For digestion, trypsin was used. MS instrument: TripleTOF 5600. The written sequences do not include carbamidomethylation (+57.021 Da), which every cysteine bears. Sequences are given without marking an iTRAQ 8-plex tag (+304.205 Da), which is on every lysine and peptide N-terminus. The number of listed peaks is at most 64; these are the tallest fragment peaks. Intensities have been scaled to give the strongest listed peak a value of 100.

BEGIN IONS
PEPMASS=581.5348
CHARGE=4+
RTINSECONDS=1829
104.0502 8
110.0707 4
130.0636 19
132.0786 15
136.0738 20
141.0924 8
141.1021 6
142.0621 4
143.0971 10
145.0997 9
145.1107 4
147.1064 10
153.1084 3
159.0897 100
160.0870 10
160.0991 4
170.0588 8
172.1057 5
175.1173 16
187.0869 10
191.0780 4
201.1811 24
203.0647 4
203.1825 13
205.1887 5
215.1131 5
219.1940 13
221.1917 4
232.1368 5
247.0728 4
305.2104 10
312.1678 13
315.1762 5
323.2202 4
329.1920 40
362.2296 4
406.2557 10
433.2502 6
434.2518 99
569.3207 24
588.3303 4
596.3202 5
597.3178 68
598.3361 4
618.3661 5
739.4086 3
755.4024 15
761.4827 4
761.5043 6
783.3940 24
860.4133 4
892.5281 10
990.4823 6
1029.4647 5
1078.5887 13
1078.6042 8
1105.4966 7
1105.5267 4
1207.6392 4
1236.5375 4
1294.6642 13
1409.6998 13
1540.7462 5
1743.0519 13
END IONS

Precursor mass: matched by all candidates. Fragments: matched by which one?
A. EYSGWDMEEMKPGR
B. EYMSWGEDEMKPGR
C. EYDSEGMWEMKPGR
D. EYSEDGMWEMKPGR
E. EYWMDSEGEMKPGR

Option E: EYWMDSEGEMKPGR. Count of matched b and y ions: 7 for A, 7 for B, 8 for C, 8 for D and 14 for E.

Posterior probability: 99%
Matched peaks:
- 104.05: M immonium
- 136.07: Y immonium
- 159.09: W immonium
- 175.12: y1
- 203.06: internal-DS
- 215.11: y2-NH3
- 232.14: y2
- 247.07: internal-MD
- 305.21: whole tag
- 312.17: y3-NH3
- 329.19: y3
- 406.26: a1
- 434.25: b1
- 569.32: a2
- 597.32: b2
- 755.40: a3
- 761.48: y4
- 783.39: b3
- 892.53: y5
- 1029.46: b5
- 1078.60: y7
- 1207.64: y8
- 1294.66: y9
- 1409.70: y10
- 1540.75: y11